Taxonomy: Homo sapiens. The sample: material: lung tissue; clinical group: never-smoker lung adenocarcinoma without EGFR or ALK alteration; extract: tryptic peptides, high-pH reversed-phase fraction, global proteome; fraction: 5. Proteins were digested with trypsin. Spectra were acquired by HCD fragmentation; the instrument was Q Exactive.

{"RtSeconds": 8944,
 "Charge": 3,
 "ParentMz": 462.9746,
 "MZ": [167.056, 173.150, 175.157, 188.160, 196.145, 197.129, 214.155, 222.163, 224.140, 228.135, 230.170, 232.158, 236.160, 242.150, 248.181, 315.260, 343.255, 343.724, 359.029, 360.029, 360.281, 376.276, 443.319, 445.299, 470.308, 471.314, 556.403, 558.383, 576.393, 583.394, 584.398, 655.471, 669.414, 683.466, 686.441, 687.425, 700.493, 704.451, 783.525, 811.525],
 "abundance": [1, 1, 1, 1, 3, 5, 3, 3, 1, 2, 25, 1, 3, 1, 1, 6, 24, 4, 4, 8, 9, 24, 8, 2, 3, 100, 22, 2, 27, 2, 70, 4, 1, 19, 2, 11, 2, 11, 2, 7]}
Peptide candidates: {"(tmt)-LQLVQLSK(tmt)": "high, 99%"}
Monoisotopic mass: 1385.9012 Da
Error: +0.6 ppm
Bond coverage: 7 of 7
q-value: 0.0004
Protein: Protein O-glucosyltransferase 3 (POGLUT3, Q7Z4H8)
Neutral mass: 1385.902 Da
Order taken from the database: none
Annotated peaks: 471.314 b2 | 584.398 b3 | 576.393 y3 | 230.170 cleaved tag | 343.255 b1 | 376.276 y1 | 556.403 a3 | 683.466 b4 | 704.451 y4 | 687.425 y4-NH3 | 443.319 a2 | 811.525 b5 | 315.260 a1 | 343.724 y4-H2O(2+) | 655.471 a4 | 214.155 internal QL-CO | 686.441 y4-H2O | 445.299 y2-H2O | 228.135 internal VQ | 783.525 a5 | 558.383 y3-H2O | 232.158 y2(2+) | 242.150 internal QL